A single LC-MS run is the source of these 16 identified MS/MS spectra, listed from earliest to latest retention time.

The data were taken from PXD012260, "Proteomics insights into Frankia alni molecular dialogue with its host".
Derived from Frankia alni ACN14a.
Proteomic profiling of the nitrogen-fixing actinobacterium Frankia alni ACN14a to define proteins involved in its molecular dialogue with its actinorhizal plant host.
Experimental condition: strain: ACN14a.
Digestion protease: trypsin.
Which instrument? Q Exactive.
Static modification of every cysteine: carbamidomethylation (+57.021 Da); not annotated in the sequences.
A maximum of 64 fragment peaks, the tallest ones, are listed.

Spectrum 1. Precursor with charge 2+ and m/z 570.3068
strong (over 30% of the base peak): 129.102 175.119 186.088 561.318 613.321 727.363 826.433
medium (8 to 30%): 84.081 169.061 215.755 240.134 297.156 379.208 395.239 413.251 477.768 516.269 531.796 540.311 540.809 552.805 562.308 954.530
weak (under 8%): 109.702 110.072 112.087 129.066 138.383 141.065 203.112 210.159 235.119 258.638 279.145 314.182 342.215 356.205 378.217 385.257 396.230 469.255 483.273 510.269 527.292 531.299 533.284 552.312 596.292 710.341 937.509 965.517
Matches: {"GQKVNPHGFR": 0.99}
Calculated mass: 1138.5996 Da
Organism: Frankia alni
Annotated peaks:
84.081 imm. K-NH3
110.072 imm. H
112.087 imm. R-NH3
169.061 b2-NH3
175.119 y1
186.088 b2
235.119 internal-PH
297.156 b3-NH3
314.182 b3
342.215 internal-KVN
379.208 y3
385.257 a4
395.239 b4-H2O
413.251 b4
469.255 y8-NH3^2
477.768 y8^2
510.269 b5-NH3
516.269 y4
527.292 b5
533.284 y9-NH3^2
596.292 y5-NH3
613.321 y5
710.341 y6-NH3
727.363 y6
826.433 y7
937.509 y8-NH3
954.530 y8

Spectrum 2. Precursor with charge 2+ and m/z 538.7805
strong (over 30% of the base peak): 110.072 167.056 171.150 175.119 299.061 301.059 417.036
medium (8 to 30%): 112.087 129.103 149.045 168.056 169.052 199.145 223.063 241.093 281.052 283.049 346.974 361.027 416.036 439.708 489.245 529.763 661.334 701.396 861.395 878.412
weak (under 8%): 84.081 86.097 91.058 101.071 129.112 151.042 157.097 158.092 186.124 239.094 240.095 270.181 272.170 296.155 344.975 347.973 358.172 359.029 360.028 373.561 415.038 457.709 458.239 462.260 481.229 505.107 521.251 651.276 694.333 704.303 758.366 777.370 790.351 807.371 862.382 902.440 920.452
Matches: {"VVASEEMRR": 0.99}
Calculated mass: 1075.5444 Da
Organism: Frankia alni
Annotated peaks:
112.087 imm. R-NH3
129.112 imm. R
158.092 y1-NH3
171.150 a2
175.119 y1
199.145 b2
270.181 b3
296.155 y4^2
439.708 y7^2
462.260 y3
489.245 y8^2
790.351 y6-NH3
807.371 y6
861.395 y7-NH3
878.412 y7
902.440 b8

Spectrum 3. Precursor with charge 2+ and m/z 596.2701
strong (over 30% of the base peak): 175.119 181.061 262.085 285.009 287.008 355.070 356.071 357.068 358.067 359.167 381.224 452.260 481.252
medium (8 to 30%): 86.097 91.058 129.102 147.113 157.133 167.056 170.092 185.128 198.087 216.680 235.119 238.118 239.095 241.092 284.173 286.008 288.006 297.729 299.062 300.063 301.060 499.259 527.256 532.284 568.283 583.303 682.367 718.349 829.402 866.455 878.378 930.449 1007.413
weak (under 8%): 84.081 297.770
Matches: {"NM(ox)TM(ox)VMAPHK": 0.99}
Calculated mass: 1190.5246 Da
Organism: Frankia alni
Annotated peaks:
84.081 imm. K-NH3
129.102 y1-H2O
147.113 y1
198.087 b2-CH4SO
262.085 b2
284.173 y2
381.224 y3
452.260 y4
583.303 y5
682.367 y6
829.402 y7
866.455 y8-CH4SO
930.449 y8

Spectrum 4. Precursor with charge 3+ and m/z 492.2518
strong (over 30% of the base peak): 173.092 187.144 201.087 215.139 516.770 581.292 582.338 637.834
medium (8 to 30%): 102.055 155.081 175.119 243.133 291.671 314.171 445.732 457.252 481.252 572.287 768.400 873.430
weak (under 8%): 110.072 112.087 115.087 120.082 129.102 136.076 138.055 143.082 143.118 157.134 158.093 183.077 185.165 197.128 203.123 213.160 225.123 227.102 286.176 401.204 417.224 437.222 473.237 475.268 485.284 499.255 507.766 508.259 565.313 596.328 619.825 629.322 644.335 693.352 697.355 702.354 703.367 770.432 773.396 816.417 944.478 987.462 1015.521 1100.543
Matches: {"AELEAAGGYRPANR": 0.99}
Calculated mass: 1473.7324 Da
Organism: Frankia alni
Annotated peaks:
102.055 imm. E
112.087 imm. R-NH3
115.087 internal-AA-CO
136.076 imm. Y
143.082 internal-AA
158.093 y1-NH3
173.092 a2
175.119 y1
183.077 b2-H2O
201.087 b2
225.123 internal-EL-H2O
243.133 internal-EL
286.176 a3
314.171 b3
417.224 y7^2
437.222 y8-NH3^2
445.732 y8^2
457.252 y4
481.252 y9^2
508.259 y10-NH3^2
516.770 y10^2
572.287 y11-H2O^2
581.292 y11^2
596.328 y5-NH3
629.322 y12-NH3^2
637.834 y12^2
693.352 y13-H2O^2
702.354 y13^2
816.417 y7-NH3
873.430 y8-NH3
944.478 y9-NH3
Probable co-eluting peptide: TLADPPAAAR (2+, m/z 491.77): b2 215.139, b4 401.204, y5 485.284, y6 582.338, y8 768.400

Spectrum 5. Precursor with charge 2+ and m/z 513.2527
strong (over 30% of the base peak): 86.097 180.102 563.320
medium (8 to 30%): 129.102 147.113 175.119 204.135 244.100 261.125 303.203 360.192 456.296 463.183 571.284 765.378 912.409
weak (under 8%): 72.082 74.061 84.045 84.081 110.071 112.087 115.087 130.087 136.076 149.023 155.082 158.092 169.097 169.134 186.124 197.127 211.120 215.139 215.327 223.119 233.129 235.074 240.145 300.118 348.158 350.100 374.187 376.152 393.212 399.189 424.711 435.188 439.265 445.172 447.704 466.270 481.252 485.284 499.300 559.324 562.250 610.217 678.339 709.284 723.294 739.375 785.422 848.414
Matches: {"IM(ox)SDPYVGK": 0.99}
Calculated mass: 1024.4899 Da
Organism: Frankia alni
Annotated peaks:
72.082 imm. V
84.081 imm. K-NH3
86.097 imm. L/I
129.102 y1-H2O
130.087 y1-NH3
136.076 imm. Y
147.113 y1
186.124 y2-H2O
197.127 b2-CH4SO
204.135 y2
233.129 a2
235.074 internal-M(ox)S
261.125 b2
300.118 internal-SDP
303.203 y3
348.158 b3
350.100 internal-M(ox)SD
360.192 internal-PYV
374.187 y7-H2O^2
376.152 internal-DPY
399.189 b4-CH4SO
435.188 a4
445.172 b4-H2O
447.704 y8-H2O^2
463.183 b4
466.270 y4
481.252 parent-CH4SO^2
563.320 y5
678.339 y6
723.294 b6
765.378 y7
848.414 y8-CH4SO
912.409 y8

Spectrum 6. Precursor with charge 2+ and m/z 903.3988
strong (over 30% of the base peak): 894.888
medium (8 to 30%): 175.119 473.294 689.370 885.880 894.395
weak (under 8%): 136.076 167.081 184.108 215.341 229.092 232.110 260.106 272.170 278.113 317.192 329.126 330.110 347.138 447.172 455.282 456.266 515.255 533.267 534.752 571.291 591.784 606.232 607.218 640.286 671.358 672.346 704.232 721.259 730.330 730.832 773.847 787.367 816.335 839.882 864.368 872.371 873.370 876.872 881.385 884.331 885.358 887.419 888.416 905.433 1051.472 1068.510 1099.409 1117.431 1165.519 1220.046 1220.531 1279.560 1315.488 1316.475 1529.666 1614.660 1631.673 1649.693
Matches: {"QMSYNNYTDTDAARR": 0.99}
Calculated mass: 1804.7799 Da
Organism: Frankia alni
Annotated peaks:
136.076 imm. Y
175.119 y1
229.092 internal-NN
232.110 a2
260.106 b2
278.113 internal-YN
329.126 b3-H2O
330.110 b3-NH3
347.138 b3
455.282 y4-H2O
456.266 y4-NH3
473.294 y4
534.752 y9^2
571.291 y5-NH3
591.784 y10^2
606.232 b5-H2O
607.218 b5-NH3
640.286 y11-NH3^2
671.358 y6-H2O
672.346 y6-NH3
689.370 y6
721.259 b6-NH3
730.330 y12^2
730.832 y12^2 isotope
773.847 y13^2
787.367 y7-NH3
816.335 b14^2
884.331 b7-NH3
888.416 y8-NH3
894.395 parent-H2O^2
894.888 parent-NH3^2
905.433 y8
1051.472 y9-NH3
1068.510 y9
1099.409 b9-H2O
1117.431 b9
1165.519 y10-NH3
1279.560 y11-NH3
1315.488 b11-H2O
1316.475 b11-NH3
1529.666 y13-NH3
1614.660 b14-NH3
1631.673 b14

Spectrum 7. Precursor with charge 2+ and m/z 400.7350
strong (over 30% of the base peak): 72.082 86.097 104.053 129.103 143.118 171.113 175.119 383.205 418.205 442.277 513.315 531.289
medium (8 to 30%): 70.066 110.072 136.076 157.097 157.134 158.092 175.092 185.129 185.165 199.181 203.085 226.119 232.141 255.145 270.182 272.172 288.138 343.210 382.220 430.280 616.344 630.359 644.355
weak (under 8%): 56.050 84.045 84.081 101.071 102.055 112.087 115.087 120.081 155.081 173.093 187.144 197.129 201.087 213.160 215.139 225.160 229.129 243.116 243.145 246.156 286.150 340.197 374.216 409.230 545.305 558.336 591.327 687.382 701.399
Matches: {"VAVLGEGR": 0.99}
Calculated mass: 799.4552 Da
Organism: Frankia alni
Annotated peaks:
72.082 imm. V
84.045 imm. E-H2O
86.097 imm. L/I
102.055 imm. E
112.087 imm. R-NH3
143.118 a2
158.092 y1-NH3
171.113 b2
175.119 y1
185.165 internal-VL-CO
213.160 internal-VL
232.141 y2
270.182 b3
418.205 y4
531.289 y5
630.359 y6
701.399 y7
Probable co-eluting peptide: GVMAVAPR (2+, m/z 400.72): b2 157.097, y2 272.172, b3 288.138, y3 343.210, y4 442.277, y5 513.315, y6 644.355

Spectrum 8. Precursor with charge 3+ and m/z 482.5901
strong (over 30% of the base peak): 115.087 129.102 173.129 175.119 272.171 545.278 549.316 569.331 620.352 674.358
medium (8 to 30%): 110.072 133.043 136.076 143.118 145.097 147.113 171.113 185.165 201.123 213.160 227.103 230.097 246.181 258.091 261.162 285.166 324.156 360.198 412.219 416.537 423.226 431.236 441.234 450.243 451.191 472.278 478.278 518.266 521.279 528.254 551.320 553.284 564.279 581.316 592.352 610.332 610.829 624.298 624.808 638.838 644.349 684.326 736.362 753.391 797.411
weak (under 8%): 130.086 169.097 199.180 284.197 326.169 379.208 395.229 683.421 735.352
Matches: {"VAVHAAAPCPPEVK": 0.99}
Calculated mass: 1444.7497 Da
Organism: Frankia alni
Annotated peaks:
110.072 imm. H
129.102 y1-H2O
130.086 y1-NH3
133.043 imm. C(cam)
143.118 a2
147.113 y1
171.113 b2
246.181 y2
285.166 y5^2
324.156 internal-PPE
379.208 internal-AVHA
423.226 internal-PPEV
472.278 y4
478.278 b5
549.316 b6
551.320 y5-H2O
569.331 y5
620.352 b7

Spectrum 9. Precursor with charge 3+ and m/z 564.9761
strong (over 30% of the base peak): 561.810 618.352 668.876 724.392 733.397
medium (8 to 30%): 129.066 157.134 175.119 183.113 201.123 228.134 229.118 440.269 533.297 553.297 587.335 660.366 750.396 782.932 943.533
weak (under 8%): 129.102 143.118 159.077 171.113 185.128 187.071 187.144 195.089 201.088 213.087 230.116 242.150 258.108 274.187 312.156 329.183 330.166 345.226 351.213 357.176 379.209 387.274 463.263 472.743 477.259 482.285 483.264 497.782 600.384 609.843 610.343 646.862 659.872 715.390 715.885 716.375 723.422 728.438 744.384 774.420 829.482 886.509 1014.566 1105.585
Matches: {"GAVETLGADRLQHGIR": 0.99}
Calculated mass: 1691.9067 Da
Organism: Frankia alni
Annotated peaks:
129.066 b2
143.118 internal-AV-CO
159.077 internal-AD-CO
171.113 internal-AV
175.119 y1
187.071 internal-AD
195.089 internal-HG
201.123 internal-VE-CO
228.134 b3
229.118 internal-VE
242.150 internal-LQ
312.156 internal-VET-H2O
329.183 a4
330.166 internal-VET
345.226 y3
357.176 b4
379.209 internal-LQH
440.269 y7^2
482.285 y4
497.782 y8^2
533.297 y9^2
553.297 b6-H2O
561.810 y10^2
609.843 y11-NH3^2
610.343 y5
618.352 y11^2
659.872 y12-H2O^2
660.366 y12-NH3^2
668.876 y12^2
723.422 y6
724.392 y13-H2O^2
733.397 y13^2
774.420 y14-NH3^2
782.932 y14^2
1105.585 y10-NH3

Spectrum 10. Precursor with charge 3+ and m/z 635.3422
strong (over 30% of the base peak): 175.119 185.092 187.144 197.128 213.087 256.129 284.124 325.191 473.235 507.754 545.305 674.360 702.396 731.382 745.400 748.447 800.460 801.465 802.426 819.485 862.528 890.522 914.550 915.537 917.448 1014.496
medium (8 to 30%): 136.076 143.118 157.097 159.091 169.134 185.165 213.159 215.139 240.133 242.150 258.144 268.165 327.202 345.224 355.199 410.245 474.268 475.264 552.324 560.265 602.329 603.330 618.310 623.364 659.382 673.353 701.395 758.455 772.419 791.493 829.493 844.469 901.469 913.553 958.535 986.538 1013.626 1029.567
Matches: {"GAARPVPVAAPDAWAEAVR": 0.99}
Calculated mass: 1903.0064 Da
Organism: Frankia alni
Annotated peaks:
159.091 imm. W
175.119 y1
240.133 internal-AAP
242.150 internal-VAA
268.165 internal-PVA
284.124 internal-APD
325.191 b7^2
345.224 y3
410.245 b9^2
474.268 y4
507.754 y9^2
545.305 y5
552.324 b6
731.382 y6
748.447 b8
791.493 a9
801.465 b9-H2O
802.426 y7
819.485 b9
862.528 a10
890.522 b10
917.448 y8
1014.496 y9

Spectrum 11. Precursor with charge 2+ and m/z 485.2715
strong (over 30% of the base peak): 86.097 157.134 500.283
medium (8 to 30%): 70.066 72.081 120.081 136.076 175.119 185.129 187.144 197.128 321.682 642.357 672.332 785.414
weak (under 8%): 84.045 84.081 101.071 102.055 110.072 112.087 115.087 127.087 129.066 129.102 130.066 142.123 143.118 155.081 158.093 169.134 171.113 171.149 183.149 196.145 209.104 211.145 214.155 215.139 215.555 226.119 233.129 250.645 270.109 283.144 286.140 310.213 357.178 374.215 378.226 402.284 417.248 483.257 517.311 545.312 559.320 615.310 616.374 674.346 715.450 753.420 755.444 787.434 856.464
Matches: {"LALGDPLDR": 0.99}
Calculated mass: 968.5291 Da
Organism: Frankia alni
Annotated peaks:
70.066 imm. P
86.097 imm. L/I
112.087 imm. R-NH3
143.118 internal-LG-CO
157.134 a2
158.093 y1-NH3
171.113 internal-LG
175.119 y1
183.149 internal-PL-CO
185.129 b2
211.145 internal-PL
250.645 y4^2
270.109 internal-GDP
286.140 internal-LGD
357.178 internal-ALGD
483.257 y4-NH3
500.283 y4
615.310 y5
672.332 y6
785.414 y7

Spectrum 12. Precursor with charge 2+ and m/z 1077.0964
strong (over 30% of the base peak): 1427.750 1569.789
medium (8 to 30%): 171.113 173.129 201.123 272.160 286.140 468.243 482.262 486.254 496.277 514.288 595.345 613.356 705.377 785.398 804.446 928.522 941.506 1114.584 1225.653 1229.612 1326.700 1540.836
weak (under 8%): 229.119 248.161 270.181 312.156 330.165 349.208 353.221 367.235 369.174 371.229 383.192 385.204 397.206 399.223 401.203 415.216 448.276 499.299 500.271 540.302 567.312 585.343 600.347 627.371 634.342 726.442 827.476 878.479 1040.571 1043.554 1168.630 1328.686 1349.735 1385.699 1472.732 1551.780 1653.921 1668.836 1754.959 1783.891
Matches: {"VAVETLITTGQVHVAGEVTTK": 0.99}
Calculated mass: 2152.1739 Da
Organism: Frankia alni
Annotated peaks:
171.113 b2
173.129 internal-VT-CO
201.123 internal-VT
229.119 internal-VE
248.161 y2
270.181 b3
286.140 internal-GEV
312.156 internal-VET-H2O
330.165 internal-VET
349.208 y3
371.229 a4
399.223 b4
401.203 internal-AVET
448.276 y4
482.262 b5-H2O
500.271 b5
595.345 b6-H2O
613.356 b6
634.342 y6
705.377 y7
726.442 b7
804.446 y8
941.506 y9
1040.571 y10
1168.630 y11
1225.653 y12
1326.700 y13
1349.735 b13
1427.750 y14
1540.836 y15
1653.921 y16
1754.959 y17

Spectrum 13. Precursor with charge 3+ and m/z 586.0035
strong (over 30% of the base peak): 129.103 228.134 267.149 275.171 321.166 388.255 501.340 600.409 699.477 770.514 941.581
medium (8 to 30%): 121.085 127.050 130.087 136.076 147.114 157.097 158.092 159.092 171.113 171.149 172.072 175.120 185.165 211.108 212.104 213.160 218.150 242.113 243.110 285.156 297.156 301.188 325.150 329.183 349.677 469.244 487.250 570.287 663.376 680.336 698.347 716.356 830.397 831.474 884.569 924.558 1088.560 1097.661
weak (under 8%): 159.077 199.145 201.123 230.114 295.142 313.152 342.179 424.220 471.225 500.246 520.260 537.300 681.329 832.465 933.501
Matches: {"VQTSAATGVGNAVVLLGAK": 0.99}
Calculated mass: 1754.9890 Da
Organism: Frankia alni
Annotated peaks:
129.103 y1-H2O
130.087 y1-NH3
147.114 y1
157.097 internal-GV
159.077 internal-SA
171.113 internal-AV
171.149 internal-VV-CO
172.072 internal-GN
185.165 internal-VL-CO
199.145 internal-VV
201.123 y2-NH3
211.108 b2-NH3
212.104 internal-QT-H2O
213.160 internal-VL
218.150 y2
228.134 b2
230.114 internal-QT
243.110 internal-GNA
275.171 y3
285.156 internal-NAV
301.188 a3
329.183 b3
342.179 internal-VGNA
388.255 y4
469.244 b5-H2O
487.250 b5
501.340 y5
600.409 y6
698.347 b8-H2O
699.477 y7
716.356 b8
770.514 y8
924.558 y10-NH3
941.581 y10
1097.661 y12

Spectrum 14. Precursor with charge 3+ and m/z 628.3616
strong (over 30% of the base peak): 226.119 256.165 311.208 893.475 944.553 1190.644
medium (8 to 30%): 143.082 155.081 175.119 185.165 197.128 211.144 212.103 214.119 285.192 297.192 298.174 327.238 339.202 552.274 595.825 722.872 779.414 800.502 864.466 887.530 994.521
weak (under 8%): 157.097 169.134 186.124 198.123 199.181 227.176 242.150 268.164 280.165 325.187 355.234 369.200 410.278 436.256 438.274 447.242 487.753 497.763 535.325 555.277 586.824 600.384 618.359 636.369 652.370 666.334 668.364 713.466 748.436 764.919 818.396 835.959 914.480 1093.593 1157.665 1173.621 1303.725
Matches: {"AALVPGALPVTPQLWGHR": 0.99}
Calculated mass: 1882.0577 Da
Organism: Frankia alni
Annotated peaks:
143.082 b2
155.081 internal-PG
169.134 internal-VP-CO
175.119 y1
197.128 internal-VP
198.123 internal-PQ-CO
211.144 internal-LP
226.119 internal-PQ
242.150 internal-QL
256.165 b3
280.165 internal-PVT-H2O
298.174 internal-PVT
325.187 internal-VPGA
327.238 a4
339.202 internal-PQL
355.234 b4
369.200 y3
436.256 internal-PGALP
447.242 y7^2
497.763 y8^2
535.325 internal-PGALPV
555.277 y4
586.824 y10-H2O^2
595.825 y10^2
636.369 internal-PVTPQL
652.370 y11^2
668.364 y5
764.919 y14^2
893.475 y7
994.521 y8
1093.593 y9
1173.621 y10-NH3
1190.644 y10
1303.725 y11

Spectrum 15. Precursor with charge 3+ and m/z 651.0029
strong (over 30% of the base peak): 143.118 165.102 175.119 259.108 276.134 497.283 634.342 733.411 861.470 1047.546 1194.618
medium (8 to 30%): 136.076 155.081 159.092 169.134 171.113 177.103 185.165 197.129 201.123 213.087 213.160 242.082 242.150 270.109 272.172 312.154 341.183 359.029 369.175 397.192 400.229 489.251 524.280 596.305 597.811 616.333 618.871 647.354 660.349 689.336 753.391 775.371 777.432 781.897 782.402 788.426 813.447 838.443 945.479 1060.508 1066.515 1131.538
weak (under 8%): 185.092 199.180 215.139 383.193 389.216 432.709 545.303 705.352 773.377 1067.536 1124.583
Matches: {"FQLGPDVFWQVHPGAPR": 0.99}
Calculated mass: 1949.9901 Da
Organism: Frankia alni
Annotated peaks:
143.118 internal-LG-CO
155.081 internal-GP
159.092 imm. W
171.113 internal-LG
175.119 y1
185.092 internal-PD-CO
213.087 internal-PD
242.150 internal-QL
259.108 b2-NH3
270.109 internal-GPD
272.172 y2
276.134 b2
312.154 internal-PDV
369.175 internal-GPDV
383.193 internal-LGPD
389.216 b3
400.229 y4
497.283 y5
524.280 y9^2
597.811 y10^2
634.342 y6
733.411 y7
753.391 y13^2
773.377 y14-NH3^2
781.897 y14^2
782.402 y14^2 isotope
838.443 y15^2
861.470 y8
1047.546 y9
1194.618 y10

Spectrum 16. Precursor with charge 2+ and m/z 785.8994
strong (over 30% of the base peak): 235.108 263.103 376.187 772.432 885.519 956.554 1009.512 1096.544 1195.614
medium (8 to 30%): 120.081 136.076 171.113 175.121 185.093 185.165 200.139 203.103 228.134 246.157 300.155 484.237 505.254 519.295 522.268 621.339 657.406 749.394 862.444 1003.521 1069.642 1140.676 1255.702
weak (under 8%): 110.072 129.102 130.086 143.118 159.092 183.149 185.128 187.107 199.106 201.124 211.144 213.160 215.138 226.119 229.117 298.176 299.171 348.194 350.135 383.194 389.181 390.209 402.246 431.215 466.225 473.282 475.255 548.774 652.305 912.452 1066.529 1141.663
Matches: {"DFIVSPYQVFEAR": 0.99}
Calculated mass: 1569.7827 Da
Organism: Frankia alni
Annotated peaks:
120.081 imm. F
136.076 imm. Y
175.121 y1
185.093 internal-SP
185.165 internal-IV-CO
187.107 internal-VS
200.139 internal-QV-CO
213.160 internal-IV
228.134 internal-QV
235.108 a2
246.157 y2
263.103 b2
348.194 a3
376.187 b3
389.181 internal-PYQ
475.255 b4
505.254 y8^2
522.268 y4
548.774 y9^2
621.339 y5
749.394 y6
912.452 y7
1009.512 y8
1096.544 y9
1195.614 y10